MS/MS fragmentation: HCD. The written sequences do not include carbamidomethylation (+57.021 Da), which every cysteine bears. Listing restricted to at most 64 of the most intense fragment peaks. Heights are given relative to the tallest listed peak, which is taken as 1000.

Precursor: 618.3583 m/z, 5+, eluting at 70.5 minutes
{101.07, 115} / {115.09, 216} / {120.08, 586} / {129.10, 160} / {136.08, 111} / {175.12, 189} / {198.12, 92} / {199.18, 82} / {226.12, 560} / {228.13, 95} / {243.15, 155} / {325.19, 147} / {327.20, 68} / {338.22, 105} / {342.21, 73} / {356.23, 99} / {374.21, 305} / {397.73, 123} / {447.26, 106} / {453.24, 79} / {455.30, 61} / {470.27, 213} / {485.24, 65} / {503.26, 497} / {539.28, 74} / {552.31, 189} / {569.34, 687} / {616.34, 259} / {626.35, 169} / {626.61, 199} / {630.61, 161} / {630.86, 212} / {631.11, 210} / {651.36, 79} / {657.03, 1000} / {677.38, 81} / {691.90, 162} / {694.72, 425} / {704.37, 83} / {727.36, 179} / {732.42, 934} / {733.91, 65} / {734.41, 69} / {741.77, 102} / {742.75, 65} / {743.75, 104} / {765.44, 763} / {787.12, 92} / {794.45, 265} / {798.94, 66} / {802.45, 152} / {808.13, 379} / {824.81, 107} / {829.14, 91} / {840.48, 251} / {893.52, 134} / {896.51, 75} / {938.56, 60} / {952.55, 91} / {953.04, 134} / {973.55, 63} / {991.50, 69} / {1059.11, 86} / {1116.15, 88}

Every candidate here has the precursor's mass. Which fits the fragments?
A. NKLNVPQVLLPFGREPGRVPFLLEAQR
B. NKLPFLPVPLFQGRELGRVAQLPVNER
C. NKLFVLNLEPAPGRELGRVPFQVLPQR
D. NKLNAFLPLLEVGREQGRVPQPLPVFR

A. Totals of matched b and y ions: 22 for A, 5 for B, 5 for C and 4 for D.

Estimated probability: 0.99
What each peak is:
657.03 → y17^3+
732.42 → y19^3+
765.44 → y20^3+
569.34 → b5
120.08 → imm. F
226.12 → b2-NH3
503.26 → y4
694.72 → y18^3+
808.13 → y21^3+
374.21 → y3
794.45 → b7
616.34 → y5
840.48 → y22^3+
470.27 → b4
175.12 → y1
552.31 → b5-NH3
691.90 → y12^2+
243.15 → b2
325.19 → b6-NH3^2+
893.52 → b8
397.73 → b7^2+
101.07 → imm. Q
824.81 → b22^3+
447.26 → b8^2+
338.22 → b3-H2O
356.23 → b3
228.13 → LN internal
787.12 → b21^3+
453.24 → b4-NH3
327.20 → LNV internal
485.24 → y4-H2O
973.55 → y8
455.30 → KLNV internal